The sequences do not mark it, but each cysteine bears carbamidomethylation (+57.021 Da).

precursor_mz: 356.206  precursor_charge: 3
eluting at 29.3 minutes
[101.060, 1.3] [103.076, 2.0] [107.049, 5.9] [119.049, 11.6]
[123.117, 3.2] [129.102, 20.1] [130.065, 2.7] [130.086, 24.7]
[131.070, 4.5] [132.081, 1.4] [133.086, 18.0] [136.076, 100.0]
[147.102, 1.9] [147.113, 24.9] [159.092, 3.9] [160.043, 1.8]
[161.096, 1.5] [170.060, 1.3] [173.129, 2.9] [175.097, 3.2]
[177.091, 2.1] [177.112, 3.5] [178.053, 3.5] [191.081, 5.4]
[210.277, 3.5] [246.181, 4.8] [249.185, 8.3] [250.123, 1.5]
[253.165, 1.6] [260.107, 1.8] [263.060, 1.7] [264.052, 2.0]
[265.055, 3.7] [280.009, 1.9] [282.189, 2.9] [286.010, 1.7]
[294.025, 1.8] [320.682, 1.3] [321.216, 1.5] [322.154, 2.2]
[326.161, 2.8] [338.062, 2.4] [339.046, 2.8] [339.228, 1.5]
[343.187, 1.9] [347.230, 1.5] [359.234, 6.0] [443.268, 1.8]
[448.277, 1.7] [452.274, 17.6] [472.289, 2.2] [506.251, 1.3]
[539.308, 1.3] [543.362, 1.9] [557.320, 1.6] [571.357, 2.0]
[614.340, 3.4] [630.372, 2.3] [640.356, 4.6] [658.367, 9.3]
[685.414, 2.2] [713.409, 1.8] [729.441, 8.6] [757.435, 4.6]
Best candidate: YWRLTTVK (confidence 99%)
Modified residues: none
Backbone bonds with an ion: 7 of 7
Fragment ions:
y1-H2O 129.102
y1-NH3 130.086
immonium Y 136.076
y1 147.113
immonium W 159.092
y2 246.181
a2 322.154
int. WR 343.187
y3 347.230
y6^2 359.234
y7-H2O^2 443.268
y4 448.277
y7^2 452.274
int. RLTT 472.289
b3 506.251
int. WRLT 557.320

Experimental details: Sample species: Macrostomum lignano. Sample conditions: strain: DV1; material: adhesive footprints. Enzyme: trypsin. Instrument: Q Exactive; fragmentation: HCD.